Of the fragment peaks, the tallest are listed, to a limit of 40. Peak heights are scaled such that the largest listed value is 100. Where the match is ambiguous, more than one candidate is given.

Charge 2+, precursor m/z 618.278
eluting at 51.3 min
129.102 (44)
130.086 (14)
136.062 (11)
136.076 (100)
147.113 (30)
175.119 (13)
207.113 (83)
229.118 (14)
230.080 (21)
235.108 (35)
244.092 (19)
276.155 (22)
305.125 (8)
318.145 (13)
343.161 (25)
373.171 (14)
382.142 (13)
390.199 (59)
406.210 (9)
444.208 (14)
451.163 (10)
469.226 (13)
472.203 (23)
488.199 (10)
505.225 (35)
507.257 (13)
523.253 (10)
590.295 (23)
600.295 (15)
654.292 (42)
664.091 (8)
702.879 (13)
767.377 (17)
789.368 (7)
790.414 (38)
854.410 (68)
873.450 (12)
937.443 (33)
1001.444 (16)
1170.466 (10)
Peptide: AYM(ox)SIM(ox)TQMK, probability 0.90 or AYM(ox)SIMTQM(ox)K, probability 0.05
The peaks do not settle the modification site.
Modifications: oxidation on M3 and oxidation on M6 | Formula: C51H86N12O17S3 | Matched intensity: 62% | Residues the ladder does not order: A1-Y2, Q8-M9
What each peak is for the first candidate: 129.10 is y1-H2O, 130.09 is y1-NH3, 136.08 is Y immonium, 147.11 is y1, 207.11 is a2, 235.11 is b2, 318.15 is b3-CH4SO, 382.14 is b3, 406.21 is y3, 451.16 is b4-H2O, 507.26 is y4, 590.30 is y5-CH4SO, 654.29 is y5, 767.38 is y6, 790.41 is y7-CH4SO, 854.41 is y7, 937.44 is y8-CH4SO, 1001.44 is y8

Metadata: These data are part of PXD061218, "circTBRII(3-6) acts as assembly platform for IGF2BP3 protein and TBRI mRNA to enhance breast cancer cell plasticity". The sample originates from Homo sapiens. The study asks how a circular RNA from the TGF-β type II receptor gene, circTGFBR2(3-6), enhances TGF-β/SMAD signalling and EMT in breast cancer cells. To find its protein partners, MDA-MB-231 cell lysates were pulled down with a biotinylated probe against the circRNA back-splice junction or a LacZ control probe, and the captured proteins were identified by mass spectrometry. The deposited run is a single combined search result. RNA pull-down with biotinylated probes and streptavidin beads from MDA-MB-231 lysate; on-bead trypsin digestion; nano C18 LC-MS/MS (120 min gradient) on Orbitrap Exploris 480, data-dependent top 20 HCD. Sample conditions: strain: MDA-MB-231; material: cell lysate; extract: RNA pull-down with biotinylated antisense probe, on-bead tryptic digest. Digestion enzyme: trypsin. Instrument: Orbitrap Exploris 480; fragmentation: HCD.